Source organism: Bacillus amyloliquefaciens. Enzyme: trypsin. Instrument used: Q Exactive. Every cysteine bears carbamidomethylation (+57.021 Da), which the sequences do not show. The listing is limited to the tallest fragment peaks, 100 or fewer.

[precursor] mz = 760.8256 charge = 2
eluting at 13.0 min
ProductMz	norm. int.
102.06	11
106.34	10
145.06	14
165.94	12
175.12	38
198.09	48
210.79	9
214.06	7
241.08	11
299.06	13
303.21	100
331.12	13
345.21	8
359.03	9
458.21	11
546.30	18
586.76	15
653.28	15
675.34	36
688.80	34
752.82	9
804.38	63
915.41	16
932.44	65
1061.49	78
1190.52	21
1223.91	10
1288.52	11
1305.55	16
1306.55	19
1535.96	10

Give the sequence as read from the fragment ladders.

A precursor at m/z 760.8256 with charge 2+ means a neutral mass of 1519.637 Da.

From a start of water plus a proton (19.018), the y ions read from the C-terminal end:
y1 175.12: +156.10 = R
y2 303.21: +128.09 = K
y4 546.30: +243.09 = perhaps D + Q, or E + N, or G + W (order unknown)
y5 675.34: +129.04 = E
y6 804.38: +129.04 = E
y7 932.44: +128.06 = Q
y8 1061.49: +129.05 = E
y9 1190.52: +129.03 = E
y10 1305.55: +115.03 = D
Delta mass, final y ion to intact peptide (MH+): 215.09 = perhaps N + T, or Q + S (order unknown)

b ladder from the N-terminus, baseline proton = 1.007:
b2 145.06: +144.05 = perhaps G + S (order unknown)
b 331.12: +186.06 = perhaps W, or A + D, or E + G (order unknown)

The complement of y 1305.55 lies 71.04 from b 145.06: A

The steps fix <gap 144.05>ADEEQEE<gap 243.09>KR, where a mass stands for residues that they leave open.

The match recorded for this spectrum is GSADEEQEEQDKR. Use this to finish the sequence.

GS weighs 144.053, for the gap of 144.05.
QD weighs 243.086, for the gap of 243.09.
The peptide's calculated mass is 1519.639 Da.

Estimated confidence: confident, 99%
Assignments: 102.06 -> Imm-E; 145.06 -> b2; 175.12 -> y1; 198.09 -> b3-H2O; 303.21 -> y2; 331.12 -> b4; 458.21 -> y7-NH3²⁺; 546.30 -> y4; 586.76 -> y9-H2O²⁺; 653.28 -> y10²⁺; 675.34 -> y5; 688.80 -> y11²⁺; 804.38 -> y6; 915.41 -> y7-NH3; 932.44 -> y7; 1061.49 -> y8; 1190.52 -> y9; 1288.52 -> y10-NH3; 1305.55 -> y10; 1306.55 -> y10+i